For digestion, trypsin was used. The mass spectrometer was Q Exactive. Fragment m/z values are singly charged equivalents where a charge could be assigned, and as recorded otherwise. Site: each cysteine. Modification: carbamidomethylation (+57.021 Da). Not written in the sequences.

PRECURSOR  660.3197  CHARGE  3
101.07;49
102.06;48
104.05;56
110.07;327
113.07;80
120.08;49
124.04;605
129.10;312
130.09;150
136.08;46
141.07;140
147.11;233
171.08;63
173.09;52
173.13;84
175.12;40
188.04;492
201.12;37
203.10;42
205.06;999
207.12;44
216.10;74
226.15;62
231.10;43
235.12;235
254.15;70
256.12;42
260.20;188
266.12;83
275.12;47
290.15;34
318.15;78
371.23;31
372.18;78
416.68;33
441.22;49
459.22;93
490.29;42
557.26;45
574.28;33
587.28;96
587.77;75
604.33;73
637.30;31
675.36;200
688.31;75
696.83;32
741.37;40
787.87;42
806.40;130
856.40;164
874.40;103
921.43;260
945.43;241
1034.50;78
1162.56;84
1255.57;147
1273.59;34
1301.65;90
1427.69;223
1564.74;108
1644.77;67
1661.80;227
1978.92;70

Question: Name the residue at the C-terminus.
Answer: K = lysine.

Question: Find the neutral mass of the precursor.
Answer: 1977.937 Da, found by subtracting 1.00728 from the m/z and multiplying the difference by 3.

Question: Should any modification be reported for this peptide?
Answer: Yes. To be listed: oxidation on M2.

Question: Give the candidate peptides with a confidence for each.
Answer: GM(ox)IPHHQGAIDMANTELK
Chance of being right: 0.99

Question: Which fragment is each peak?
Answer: 101.07 [Imm-Q], 102.06 [Imm-E], 104.05 [Imm-M], 110.07 [Imm-H], 129.10 [y1-H2O], 130.09 [y1-NH3], 141.07 [b2-CH4SO], 147.11 [y1], 203.10 [TE-CO internal], 205.06 [b2], 207.12 [PH-CO internal], 216.10 [NT internal], 231.10 [TE internal], 235.12 [PH internal], 254.15 [b3-CH4SO], 260.20 [y2], 266.12 [HQ internal], 275.12 [HH internal], 290.15 [a3], 318.15 [b3], 371.23 [y3-H2O], 372.18 [PHH internal], 490.29 [y4], 557.26 [PHHQG internal], 587.28 [b11 2+], 604.33 [y5], 675.36 [y6], 688.31 [b13 2+], 806.40 [y7], 874.40 [b8], 921.43 [y8], 945.43 [b9], 1427.69 [y13], 1564.74 [y14], 1644.77 [y15-NH3], 1661.80 [y15]

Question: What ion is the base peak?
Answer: The ion at m/z 205.06 is b2, corresponding to the first 2 residues (GM), charge 1+.

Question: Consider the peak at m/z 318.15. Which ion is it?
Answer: The ion at m/z 318.15 is b3, corresponding to the first 3 residues (GMI), charge 1+.